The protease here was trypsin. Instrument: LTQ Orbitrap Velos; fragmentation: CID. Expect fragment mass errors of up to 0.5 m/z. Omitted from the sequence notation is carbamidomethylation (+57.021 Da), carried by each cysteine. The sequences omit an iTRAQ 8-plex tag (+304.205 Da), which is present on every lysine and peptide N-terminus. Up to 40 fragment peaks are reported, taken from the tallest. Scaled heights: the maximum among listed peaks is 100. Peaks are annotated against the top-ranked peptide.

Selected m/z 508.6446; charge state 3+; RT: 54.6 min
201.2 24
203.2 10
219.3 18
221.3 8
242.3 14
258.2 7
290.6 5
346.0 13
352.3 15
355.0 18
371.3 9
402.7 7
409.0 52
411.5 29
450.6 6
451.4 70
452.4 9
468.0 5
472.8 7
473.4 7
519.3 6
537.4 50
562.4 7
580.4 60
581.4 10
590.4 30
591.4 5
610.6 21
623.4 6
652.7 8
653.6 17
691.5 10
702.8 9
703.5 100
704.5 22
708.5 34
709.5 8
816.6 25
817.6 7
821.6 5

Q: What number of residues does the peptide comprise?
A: It has 8 residues.

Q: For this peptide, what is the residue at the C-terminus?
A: K, lysine.

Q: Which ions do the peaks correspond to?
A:
mz,ion
451.4,y1 +K
580.4,y2 +E
708.5,y3 +Q
355.0,y3²⁺
821.6,y4 +L
411.5,y4²⁺
468.0,y5²⁺ +I
519.3,b2 +DV
590.4,b3 +A
703.5,b4 +I
352.3,b4²⁺
816.6,b5 +L
409.0,b5²⁺
472.8,b6²⁺ +Q
537.4,b7²⁺ +E
691.5,y3-NH3
452.4,y1 isotope
581.4,y2 isotope
591.4,b3 isotope
704.5,b4 isotope
709.5,y3 isotope
817.6,b5 isotope

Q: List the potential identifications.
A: DVAILQEK - 99%

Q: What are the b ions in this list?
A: b2, b3, b4, b5, b6 and b7.

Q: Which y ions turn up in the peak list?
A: y1, y2, y3, y4 and y5.

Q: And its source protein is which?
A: Trophinin (AABR07037520.1, M0R5Z6, Rattus norvegicus), residues 423 to 430.

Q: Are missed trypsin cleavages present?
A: No missed sites.